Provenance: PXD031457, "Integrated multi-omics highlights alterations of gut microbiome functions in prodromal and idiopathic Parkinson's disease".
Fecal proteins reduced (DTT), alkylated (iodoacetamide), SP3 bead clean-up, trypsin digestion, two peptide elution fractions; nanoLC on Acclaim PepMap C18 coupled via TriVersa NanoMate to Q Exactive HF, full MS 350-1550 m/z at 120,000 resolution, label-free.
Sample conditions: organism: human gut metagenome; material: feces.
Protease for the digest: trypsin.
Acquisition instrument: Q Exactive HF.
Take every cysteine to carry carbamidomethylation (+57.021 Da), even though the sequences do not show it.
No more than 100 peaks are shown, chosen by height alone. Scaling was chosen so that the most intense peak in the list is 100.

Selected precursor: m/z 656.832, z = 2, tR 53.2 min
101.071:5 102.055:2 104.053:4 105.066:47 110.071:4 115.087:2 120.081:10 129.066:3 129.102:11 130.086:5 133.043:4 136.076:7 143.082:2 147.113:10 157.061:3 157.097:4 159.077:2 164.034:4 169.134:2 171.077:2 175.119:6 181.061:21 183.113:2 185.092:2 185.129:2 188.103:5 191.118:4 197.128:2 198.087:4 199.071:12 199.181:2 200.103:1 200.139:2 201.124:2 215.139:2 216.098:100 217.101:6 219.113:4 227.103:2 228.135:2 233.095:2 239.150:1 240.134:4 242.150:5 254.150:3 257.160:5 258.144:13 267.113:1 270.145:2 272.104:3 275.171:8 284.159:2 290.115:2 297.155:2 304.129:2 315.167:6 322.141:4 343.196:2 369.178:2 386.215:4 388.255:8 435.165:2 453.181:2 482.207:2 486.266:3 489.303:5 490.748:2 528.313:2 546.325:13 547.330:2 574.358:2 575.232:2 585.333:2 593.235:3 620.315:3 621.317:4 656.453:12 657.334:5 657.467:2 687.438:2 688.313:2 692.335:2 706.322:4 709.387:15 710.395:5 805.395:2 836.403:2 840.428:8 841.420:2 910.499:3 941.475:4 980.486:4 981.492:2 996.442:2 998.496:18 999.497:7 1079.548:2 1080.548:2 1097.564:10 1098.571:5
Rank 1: SQVGTMYGTLQK, 0.99
Modifications: none | Formula: C56H93N15O19S | Calculated mass: 1311.6493 Da | Share of listed intensity explained: 62% | Cleavages seen: 10 of 11 | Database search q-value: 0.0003
Ions assigned:
101.071 imm Q
104.053 imm M
129.102 y1-H2O
130.086 y1-NH3
136.076 imm Y
147.113 y1
157.097 int VG
159.077 int GT
188.103 a2
197.128 int TL-H2O
198.087 b2-H2O
199.071 b2-NH3
200.139 int QV-CO
215.139 int TL
216.098 b2
217.101 b2 isotope
228.135 int QV
233.095 int TM
242.150 int LQ
257.160 y2-H2O
258.144 y2-NH3
272.104 int GTM-H2O
275.171 y2
290.115 int GTM
297.155 b3-H2O
304.129 int YGT-H2O
315.167 b3
322.141 int YGT
343.196 int TLQ
388.255 y3
453.181 int GTMY
489.303 y4
490.748 y9-H2O++
528.313 y5-H2O
546.325 y5
547.330 y5 isotope
709.387 y6
710.395 y6 isotope
840.428 y7
941.475 y8
980.486 y9-H2O
981.492 y9-H2O isotope
998.496 y9
999.497 y9 isotope
1079.548 y10-H2O
1080.548 y10-H2O isotope
1097.564 y10
1098.571 y10 isotope